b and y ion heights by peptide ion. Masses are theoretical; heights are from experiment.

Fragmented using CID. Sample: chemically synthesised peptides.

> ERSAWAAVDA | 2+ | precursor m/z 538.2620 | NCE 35
205.0819 35 y2+
286.1510 7 b2+
304.1503 14 y3+
373.1830 3 b3+
375.1874 7 y4+
386.6905 15 b7++
436.2247 75 b8++
444.2201 5 b4+
446.2245 13 y5+
473.7407 2 y9++
493.7382 100 b9++
630.2994 16 b5+
632.3038 4 y6+
701.3365 21 b6+
772.3737 44 b7+
790.3730 2 y8+
871.4421 97 b8+
986.4690 1 b9+

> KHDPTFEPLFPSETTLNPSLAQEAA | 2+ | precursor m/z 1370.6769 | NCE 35
489.2303 1 y5+
602.3144 1 y6+
698.8484 2 b12++
726.3569 6 b6+
786.3992 37 y8+
855.3995 28 b7+
900.4421 10 y9+
920.9594 2 b16++
952.4523 1 b8+
977.9809 2 b17++
1013.5262 2 y10+
1026.5073 2 b18++
1065.5364 18 b9+
1070.0233 4 b19++
1114.5739 2 y11+
1126.5653 24 b20++
1162.0839 23 b21++
1212.6047 100 b10+
1215.6216 5 y12+
1226.1132 22 b22++
1290.6345 40 b23++
1306.6294 1 y24++
1309.6576 4 b11+
1326.1531 48 b24++
1344.6642 2 y13+
1396.6896 2 b12+
1525.7322 9 b13+
1528.7489 56 y15+
1626.7799 4 b14+
1675.8174 9 y16+
1727.8275 4 b15+
1840.9116 22 b16+
1885.9542 19 y18+
1954.9545 38 b17+

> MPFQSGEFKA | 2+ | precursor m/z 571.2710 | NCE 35
218.1499 3 y2+
229.1005 17 b2+
276.1448 21 y5++
365.2183 27 y3+
376.1689 9 b3+
383.6901 2 y7++
457.2243 12 y8++
494.2609 1 y4+
504.2275 9 b4+
505.7507 100 y9++
526.7471 11 b9++
551.2824 6 y5+
591.2595 1 b5+
638.3144 21 y6+
648.2810 2 b6+
766.3730 10 y7+
777.3236 40 b7+
913.4414 24 y8+
924.3920 24 b8+
1010.4942 24 y9+

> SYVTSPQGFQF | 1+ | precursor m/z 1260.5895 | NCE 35
626.2933 1 y5+
723.3461 100 y6+
763.3621 3 b7+
810.3781 29 y7+
820.3835 3 b8+
911.4258 15 y8+
967.4520 26 b9+
1010.4942 10 y9+
1095.5105 32 b10+

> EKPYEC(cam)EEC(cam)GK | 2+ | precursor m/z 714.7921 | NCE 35
364.1649 5 y3+
493.2075 4 y4+
518.2609 1 b4+
586.2233 67 y9++
622.2501 3 y5+
647.3035 3 b5+
650.2708 14 y10++
782.2808 15 y6+
911.3234 11 y7+
936.3768 2 b7+
1065.4193 2 b8+
1074.3867 6 y8+
1171.4395 100 y9+
1282.4714 2 b10+

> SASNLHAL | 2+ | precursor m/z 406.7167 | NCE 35
132.1019 4 y1+
159.0764 31 b2+
203.1390 4 y2+
246.1084 4 b3+
327.6821 19 y6++
340.1979 12 y3+
341.1694 8 b7++
360.1514 4 b4+
363.2007 5 y7++
453.2820 8 y4+
473.2354 3 b5+
567.3250 8 y5+
610.2944 4 b6+
654.3569 100 y6+
681.3315 4 b7+
725.3940 1 y7+

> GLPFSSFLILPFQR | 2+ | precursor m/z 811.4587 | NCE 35
502.2660 1 b5+
547.2987 100 y4+
589.2980 2 b6+
660.3828 43 y5+
726.4059 26 y12++
736.3665 5 b7+
773.4669 15 y6+
782.9479 2 y13++
849.4505 10 b8+
886.5509 10 y7+
962.5346 37 b9+
1033.6193 4 y8+
1075.6187 79 b10+
1120.6514 4 y9+
1207.6833 2 y10+
1447.7983 2 b13+